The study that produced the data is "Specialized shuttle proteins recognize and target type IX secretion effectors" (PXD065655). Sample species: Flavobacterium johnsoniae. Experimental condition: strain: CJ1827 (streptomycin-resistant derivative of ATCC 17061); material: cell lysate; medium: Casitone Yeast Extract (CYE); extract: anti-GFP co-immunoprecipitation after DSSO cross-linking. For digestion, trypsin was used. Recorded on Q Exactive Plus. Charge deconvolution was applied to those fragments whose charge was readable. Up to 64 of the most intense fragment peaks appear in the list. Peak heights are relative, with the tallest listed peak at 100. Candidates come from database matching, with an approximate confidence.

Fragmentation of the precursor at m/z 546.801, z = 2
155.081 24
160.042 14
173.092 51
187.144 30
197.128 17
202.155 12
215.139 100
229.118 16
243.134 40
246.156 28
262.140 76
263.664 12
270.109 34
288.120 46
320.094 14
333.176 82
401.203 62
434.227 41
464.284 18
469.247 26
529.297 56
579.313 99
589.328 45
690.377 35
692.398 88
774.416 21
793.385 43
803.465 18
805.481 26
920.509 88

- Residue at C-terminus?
  That is lysine (K).

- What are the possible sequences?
  ATDLIN[Deamidated]GLFK
Probability correct: 98%

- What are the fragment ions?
  b2-H2O (155.081), b2 (173.092), int(DL) (229.118), b3-H2O (270.109), b3 (288.120), b4 (401.203), y4 (464.284), y5 (579.313), y6 (692.398), y7 (805.481), y8 (920.509)